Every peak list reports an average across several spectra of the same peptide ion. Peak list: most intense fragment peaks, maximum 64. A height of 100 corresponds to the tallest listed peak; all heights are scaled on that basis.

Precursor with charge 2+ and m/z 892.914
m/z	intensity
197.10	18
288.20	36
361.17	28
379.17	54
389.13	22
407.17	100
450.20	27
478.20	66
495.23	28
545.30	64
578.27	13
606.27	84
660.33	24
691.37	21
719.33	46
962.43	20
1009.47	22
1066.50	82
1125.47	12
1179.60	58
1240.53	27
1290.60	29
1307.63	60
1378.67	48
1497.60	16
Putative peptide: Q[-17.0265]ASHAQLGDAYDQEIR
Conf.: high, 99%
Runners-up: -
Molecular formula: C75H113N23O28
Theoretical neutral mass: 1783.8125 Da
Matched intensity: 86%
Bonds covered: 9 of 15
Organism: Rattus norvegicus
Residues the ladder does not order: Q1-H4, D9-A10, Q13-E14, I15-R16
Ion assignments:
* 407.17 = b(4)
* 606.27 = b(6)
* 1066.50 = y(9)
* 478.20 = b(5)
* 545.30 = y(4)
* 1307.63 = y(11)
* 1179.60 = y(10)
* 379.17 = a(4)
* 1378.67 = y(12)
* 719.33 = b(7)
* 288.20 = y(2)
* 1290.60 = y(11)-NH3
* 1240.53 = b(12)
* 660.33 = y(5)
* 1009.47 = y(8)
* 962.43 = b(10)
* 1497.60 = b(14)
* 578.27 = a(6)
* 1125.47 = b(11)

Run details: The sample derives from Rattus norvegicus. The peptide ions were fragmented by CID.